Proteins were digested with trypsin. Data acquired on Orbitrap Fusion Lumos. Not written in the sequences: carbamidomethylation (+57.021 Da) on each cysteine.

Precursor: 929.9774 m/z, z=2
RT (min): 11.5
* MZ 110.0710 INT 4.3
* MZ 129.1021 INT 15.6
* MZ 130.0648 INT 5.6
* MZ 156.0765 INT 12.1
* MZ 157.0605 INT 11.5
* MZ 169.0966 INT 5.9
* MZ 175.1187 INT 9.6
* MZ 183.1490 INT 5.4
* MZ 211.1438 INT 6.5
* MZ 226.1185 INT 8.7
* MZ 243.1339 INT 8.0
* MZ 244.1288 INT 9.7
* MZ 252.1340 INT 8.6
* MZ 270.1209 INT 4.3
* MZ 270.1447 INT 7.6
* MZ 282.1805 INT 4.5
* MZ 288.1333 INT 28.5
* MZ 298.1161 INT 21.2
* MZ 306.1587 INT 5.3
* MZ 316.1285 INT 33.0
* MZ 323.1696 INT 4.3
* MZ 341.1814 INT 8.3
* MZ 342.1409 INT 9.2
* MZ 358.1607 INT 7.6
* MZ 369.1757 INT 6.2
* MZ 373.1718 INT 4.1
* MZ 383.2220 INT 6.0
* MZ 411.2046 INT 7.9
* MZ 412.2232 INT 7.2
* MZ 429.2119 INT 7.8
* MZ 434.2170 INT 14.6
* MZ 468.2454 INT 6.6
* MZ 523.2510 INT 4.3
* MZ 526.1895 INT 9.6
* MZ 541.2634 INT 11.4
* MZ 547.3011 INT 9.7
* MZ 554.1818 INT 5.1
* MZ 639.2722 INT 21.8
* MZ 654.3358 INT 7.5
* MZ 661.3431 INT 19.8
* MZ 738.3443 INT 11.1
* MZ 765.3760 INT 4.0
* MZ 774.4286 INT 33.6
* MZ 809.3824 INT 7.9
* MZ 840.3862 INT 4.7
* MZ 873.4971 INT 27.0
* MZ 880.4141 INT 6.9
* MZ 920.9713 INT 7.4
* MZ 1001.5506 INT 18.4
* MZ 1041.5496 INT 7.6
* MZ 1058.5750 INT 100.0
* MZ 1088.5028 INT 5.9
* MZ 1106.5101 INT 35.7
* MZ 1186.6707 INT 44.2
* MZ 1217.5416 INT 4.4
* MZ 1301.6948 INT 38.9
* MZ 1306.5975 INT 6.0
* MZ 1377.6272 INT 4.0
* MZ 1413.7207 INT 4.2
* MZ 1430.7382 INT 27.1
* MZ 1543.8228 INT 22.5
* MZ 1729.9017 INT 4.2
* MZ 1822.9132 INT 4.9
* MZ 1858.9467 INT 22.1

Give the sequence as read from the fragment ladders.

At charge 2+, a precursor m/z of 929.9774 gives a neutral mass of 1857.940 Da.

The y series is read from the C-terminus and starts from water plus a proton (19.018):
y1 175.1187: +156.1009 = R
y2 306.1587: +131.0400 = M
y3 434.2170: +128.0583 = Q
y4 547.3011: +113.0841 = L/I
y5 661.3431: +114.0420 = N
y6 774.4286: +113.0855 = L/I
y7 873.4971: +99.0685 = V
y8 1001.5506: +128.0535 = Q
y9 1058.5750: +57.0244 = G
y10 1186.6707: +128.0957 = K
y11 1301.6948: +115.0241 = D
y12 1430.7382: +129.0434 = E
y13 1543.8228: +113.0846 = L/I
y14 1729.9017: +186.0789 = W
Subtract the last y ion from the whole peptide (MH+): 129.05 = E

b series, N-terminal end first, starting from the mass of a proton (1.007):
b2 316.1285: +315.1212 = a gap consistent with E + W
b3 429.2119: +113.0834 = L/I

Matched to EWLEDKGQVLNIQMR, 1857.941 Da calc. Note that the steps do not separate L from I.

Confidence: secure, 99%
Labelled peaks: y1 +R 175.1187; y2 +M 306.1587; y3 +Q 434.2170; y4 +I 547.3011; y5 +N 661.3431; y6 +L 774.4286; y7 +V 873.4971; y8 +Q 1001.5506; y9 +G 1058.5750; y10 +K 1186.6707; y11 +D 1301.6948; y12 +E 1430.7382; y13 +L 1543.8228; y14 +W 1729.9017; b2 +EW 316.1285; b3 +L 429.2119; y9-NH3 1041.5496; y12-NH3 1413.7207; b2-H2O 298.1161; b3-H2O 411.2046; b7-H2O 840.3862; a2 288.1333; precursor-H2O++ 920.9713; precursor 1858.9467; int(LE) 243.1339; int(DK) 244.1288; int(LED) 358.1607; int(EDK) 373.1718